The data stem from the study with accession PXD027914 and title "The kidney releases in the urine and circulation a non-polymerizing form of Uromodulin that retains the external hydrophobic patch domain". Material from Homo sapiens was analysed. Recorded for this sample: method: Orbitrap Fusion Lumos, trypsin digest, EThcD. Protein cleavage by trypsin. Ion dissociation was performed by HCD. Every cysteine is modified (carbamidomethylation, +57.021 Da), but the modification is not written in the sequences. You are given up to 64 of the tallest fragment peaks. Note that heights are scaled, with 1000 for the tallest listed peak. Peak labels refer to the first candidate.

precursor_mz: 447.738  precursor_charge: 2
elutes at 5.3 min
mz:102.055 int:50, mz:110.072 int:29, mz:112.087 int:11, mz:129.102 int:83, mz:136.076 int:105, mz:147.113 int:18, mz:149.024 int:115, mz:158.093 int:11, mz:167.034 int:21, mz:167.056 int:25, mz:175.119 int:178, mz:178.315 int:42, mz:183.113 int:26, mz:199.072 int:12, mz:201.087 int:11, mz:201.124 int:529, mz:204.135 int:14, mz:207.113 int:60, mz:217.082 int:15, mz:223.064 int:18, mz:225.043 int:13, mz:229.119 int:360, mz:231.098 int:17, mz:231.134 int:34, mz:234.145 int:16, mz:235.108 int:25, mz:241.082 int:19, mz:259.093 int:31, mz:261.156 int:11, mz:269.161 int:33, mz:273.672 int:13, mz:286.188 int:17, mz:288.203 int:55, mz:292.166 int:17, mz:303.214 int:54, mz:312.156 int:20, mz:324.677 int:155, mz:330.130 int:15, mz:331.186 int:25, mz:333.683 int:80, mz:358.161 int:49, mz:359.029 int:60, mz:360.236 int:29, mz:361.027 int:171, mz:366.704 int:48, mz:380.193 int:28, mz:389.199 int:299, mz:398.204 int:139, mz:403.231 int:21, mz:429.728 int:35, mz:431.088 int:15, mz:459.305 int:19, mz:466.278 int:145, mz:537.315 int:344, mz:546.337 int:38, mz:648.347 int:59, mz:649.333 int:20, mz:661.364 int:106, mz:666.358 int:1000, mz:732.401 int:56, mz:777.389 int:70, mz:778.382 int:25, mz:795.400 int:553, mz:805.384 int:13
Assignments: 175.119 y1, 303.214 y2, 466.278 y3, 537.315 y4, 269.161 y4 2+, 666.358 y5, 333.683 y5 2+, 795.400 y6, 398.204 y6 2+, 229.119 b2, 358.161 b3, 158.093 y1-NH3, 286.188 y2-NH3, 648.347 y5-H2O, 649.333 y5-NH3, 324.677 y5-H2O 2+, 777.389 y6-H2O, 389.199 y6-H2O 2+, 201.124 a2, 201.087 internal EA, 207.113 internal AY-CO, 231.098 internal EE-CO, 235.108 internal AY, 241.082 internal EE-H2O, 259.093 internal EE, 292.166 internal YK, 330.130 internal EEA, 102.055 imm(E), 112.087 imm(R-NH3), 136.076 imm(Y)
Peptide: VEEAYKR
Probability: 99%
Modified residues: none | Formula: C39H63N11O13 | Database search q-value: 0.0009 | Protein match: Desmoplakin (DSP, P15924) | Location: 2312-2318 | Taxon: Homo sapiens